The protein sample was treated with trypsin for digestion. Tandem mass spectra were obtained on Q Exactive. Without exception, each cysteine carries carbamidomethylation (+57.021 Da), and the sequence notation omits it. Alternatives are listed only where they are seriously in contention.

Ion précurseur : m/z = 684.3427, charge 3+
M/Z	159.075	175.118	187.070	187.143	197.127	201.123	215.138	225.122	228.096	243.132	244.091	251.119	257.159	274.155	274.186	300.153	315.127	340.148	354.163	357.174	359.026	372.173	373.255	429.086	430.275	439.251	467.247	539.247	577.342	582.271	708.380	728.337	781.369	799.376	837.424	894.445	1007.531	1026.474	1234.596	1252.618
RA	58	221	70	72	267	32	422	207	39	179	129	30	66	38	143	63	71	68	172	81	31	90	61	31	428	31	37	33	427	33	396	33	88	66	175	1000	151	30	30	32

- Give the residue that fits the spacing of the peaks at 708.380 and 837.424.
  That is a gap of 129.044, so it matches glutamate (E) (residue mass 129.043).

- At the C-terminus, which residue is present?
  Arginine, symbol R.

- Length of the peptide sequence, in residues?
  It contains 19 residues.

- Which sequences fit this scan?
  1) EIELDQASGTLGEMFGVVR	high

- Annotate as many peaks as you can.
  175.118 y1; 274.186 y2; 373.255 y3; 430.275 y4; 577.342 y5; 708.380 y6; 837.424 y7; 894.445 y8; 1007.531 y9; 1252.618 y12; 243.132 b2; 372.173 b3; 728.337 b6; 799.376 b7; 257.159 y2-NH3; 225.122 b2-H2O; 354.163 b3-H2O; 467.247 b4-H2O; 582.271 b5-H2O; 781.369 b7-H2O; 1026.474 b10-H2O; 215.138 a2; 159.075 int. AS; 187.070 int. GE; 244.091 int. DQ; 300.153 int. LGE; 315.127 int. DQA; 357.174 int. LDQ

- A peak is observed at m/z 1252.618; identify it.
  Ion y12 is the peak at m/z 1252.618: the last 12 residues (SGTLGEMFGVVR), charge 1+.

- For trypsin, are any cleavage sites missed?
  Missed sites: 0.